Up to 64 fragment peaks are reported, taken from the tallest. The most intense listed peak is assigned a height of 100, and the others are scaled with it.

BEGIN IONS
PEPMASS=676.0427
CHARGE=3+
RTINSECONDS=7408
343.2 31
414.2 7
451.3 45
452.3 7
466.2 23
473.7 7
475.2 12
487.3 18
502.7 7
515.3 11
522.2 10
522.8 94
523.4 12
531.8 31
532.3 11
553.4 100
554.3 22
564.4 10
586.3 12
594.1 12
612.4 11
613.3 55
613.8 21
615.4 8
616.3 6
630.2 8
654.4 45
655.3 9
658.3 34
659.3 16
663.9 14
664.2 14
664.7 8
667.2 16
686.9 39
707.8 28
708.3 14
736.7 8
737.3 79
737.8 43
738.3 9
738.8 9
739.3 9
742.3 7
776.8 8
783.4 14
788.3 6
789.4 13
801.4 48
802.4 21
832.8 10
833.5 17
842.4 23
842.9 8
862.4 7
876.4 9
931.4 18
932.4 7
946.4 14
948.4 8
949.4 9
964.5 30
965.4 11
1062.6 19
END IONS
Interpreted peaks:
553.4 → y5
522.8 → b7-H2O 2+
737.3 → b10 2+
613.3 → b8 2+
801.4 → y7
654.4 → y6
686.9 → b9 2+
343.2 → y3
531.8 → b7 2+
964.5 → y8
842.4 → b12 2+
554.3 → y5 13C
802.4 → y7 13C
1062.6 → b7
833.5 → b12-H2O 2+
515.3 → b2-H2O
965.4 → y8 13C
655.3 → y6 13C
949.4 → b6
776.8 → b11-H2O 2+
473.7 → y8-H2O 2+
862.4 → b5
Sequence: (+304.21)-VESLESLYFTPIPAR
Reliability: firm, 99%
PTMs: a TMTpro tag on the N-terminus
Theoretical neutral mass: 2025.1107 Da
Matched intensity: 55%
Cleavages seen: 7 of 14
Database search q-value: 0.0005
Protein match: Nuclear mitotic apparatus protein 1 (NUMA1, Q14980)
Location: 1767-1781
Measured neutral mass: 2025.106 Da
Order taken from the database: V1-E5, P11-I12, P13-R15

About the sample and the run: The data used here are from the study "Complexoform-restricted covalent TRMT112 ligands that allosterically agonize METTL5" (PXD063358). Species sampled: Homo sapiens. Experimental condition: strain: Ramos; material: cells; extract: streptavidin enrichment of probe-labelled proteins (protein-directed ABPP); method: TMT multiplex, MS3, Orbitrap; multiplexed conditions: DMSO or competitors FWG-1A, FWG-1B, FWG-2A, FWG-2B (50 µM, 3 h) followed by alkyne probes FWG-3A, FWG-3B, FWG-4A, FWG-4B (10 µM, 1 h); fraction: 08. Protein cleavage by trypsin. Frag. method: CID. The fragment scans are low resolution (about ±0.5 m/z).